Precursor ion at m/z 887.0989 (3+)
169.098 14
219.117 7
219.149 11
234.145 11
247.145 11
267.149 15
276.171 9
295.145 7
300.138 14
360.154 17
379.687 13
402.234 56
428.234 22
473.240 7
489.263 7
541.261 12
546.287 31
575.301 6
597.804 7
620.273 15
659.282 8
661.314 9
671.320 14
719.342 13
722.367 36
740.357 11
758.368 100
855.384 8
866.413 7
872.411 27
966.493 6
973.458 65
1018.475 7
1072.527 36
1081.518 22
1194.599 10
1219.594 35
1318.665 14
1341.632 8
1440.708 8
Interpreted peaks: {"y(2)": 234.145, "y(4)": 402.234, "y(5)": 489.263, "y(6)": 546.287, "y(7)": 661.314, "y(8)": 758.368, "y(8)^2": 379.687, "y(9)": 872.411, "y(10)": 973.458, "y(11)": 1072.527, "y(12)": 1219.594, "y(13)": 1318.665, "b(2)": 295.145, "b(6)": 722.367, "b(8)": 966.493, "b(9)": 1081.518, "b(9)^2": 541.261, "b(10)": 1194.599, "b(10)^2": 597.804, "b(11)": 1341.632, "b(11)^2": 671.320, "b(12)": 1440.708, "y(8)-H2O": 740.357, "y(9)-NH3": 855.384, "a(2)": 267.149, "internal PA": 169.098, "internal VF-CO": 219.149, "internal VF": 247.145, "internal FK": 276.171, "internal PAM": 300.138, "internal PFD": 360.154, "internal KPAM": 428.234, "internal PFDL": 473.240, "internal PFDLM(ox)": 620.273, "internal PAMPFD": 659.282, "internal PFDLM(ox)V": 719.342}
What it could be:
1) FFKPAMPFDLM(ox)VFVTNPDGSPASK, almost certain
PTMs: oxidation on M11
Calculated monoisotopic mass: 2658.2862 Da
Error: -4.3 ppm
Matched intensity: 96%
Bond coverage: 16 of 23
From protein: Complement C3 (C3, P01027)
Residues: 364-387
Species: Mus musculus
Observed mass: 2658.275 Da
Residues the ladder does not order: K3-M6, P7-F8, P21-A22, S23-K24

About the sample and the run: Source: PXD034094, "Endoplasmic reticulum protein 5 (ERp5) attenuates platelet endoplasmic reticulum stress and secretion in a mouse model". The sample is from Mus musculus. The enzyme used for digestion was trypsin. The instrument in this experiment was Q Exactive HF; ions were fragmented by HCD.